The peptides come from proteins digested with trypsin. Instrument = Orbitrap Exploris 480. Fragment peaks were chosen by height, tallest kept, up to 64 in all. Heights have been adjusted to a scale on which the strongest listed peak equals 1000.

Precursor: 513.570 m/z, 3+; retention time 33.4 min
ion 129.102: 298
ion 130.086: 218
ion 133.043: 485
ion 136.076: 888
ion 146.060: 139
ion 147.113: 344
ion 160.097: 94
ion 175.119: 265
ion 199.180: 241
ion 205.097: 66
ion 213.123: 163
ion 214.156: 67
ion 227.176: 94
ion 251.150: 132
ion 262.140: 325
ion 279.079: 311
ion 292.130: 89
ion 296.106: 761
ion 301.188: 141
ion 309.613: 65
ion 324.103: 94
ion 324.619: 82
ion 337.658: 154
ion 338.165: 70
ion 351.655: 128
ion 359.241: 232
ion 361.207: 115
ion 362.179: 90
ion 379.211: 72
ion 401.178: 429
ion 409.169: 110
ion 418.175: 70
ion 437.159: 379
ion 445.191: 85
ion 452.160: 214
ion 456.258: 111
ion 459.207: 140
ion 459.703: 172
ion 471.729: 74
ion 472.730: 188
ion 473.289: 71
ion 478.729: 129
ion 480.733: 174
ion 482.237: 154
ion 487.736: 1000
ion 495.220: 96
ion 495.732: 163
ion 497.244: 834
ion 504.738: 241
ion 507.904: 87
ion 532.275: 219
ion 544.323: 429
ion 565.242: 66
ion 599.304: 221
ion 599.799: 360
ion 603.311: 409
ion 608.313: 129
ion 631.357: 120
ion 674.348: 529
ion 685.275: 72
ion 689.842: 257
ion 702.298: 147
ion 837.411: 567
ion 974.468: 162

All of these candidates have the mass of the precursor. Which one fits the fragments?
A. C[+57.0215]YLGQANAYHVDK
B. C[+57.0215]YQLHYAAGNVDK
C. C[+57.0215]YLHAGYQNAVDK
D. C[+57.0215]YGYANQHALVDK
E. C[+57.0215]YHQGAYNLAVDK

B fits best. Ion matches (b and y): 6 for A, 16 for B, 10 for C, 6 for D and 6 for E.

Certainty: confident
Matched peaks: 129.102: y1-H2O+, 130.086: y1-NH3+, 133.043: a1+, 136.076: immonium Y, 147.113: y1+, 251.150: internal LH, 262.140: y2+, 292.130: internal YQ, 296.106: a2+, 324.103: b2+, 351.655: b5++, 361.207: y3+, 379.211: internal QLH, 452.160: b3+, 459.703: b7-H2O++, 478.729: y9-H2O++, 487.736: y9++, 495.220: b8-H2O++, 532.275: y5+, 565.242: b4+, 599.304: y11-H2O++, 599.799: y11-NH3++, 603.311: y6+, 608.313: y11++, 674.348: y7+, 685.275: b5-NH3+, 689.842: y12++, 702.298: b5+, 837.411: y8+, 974.468: y9+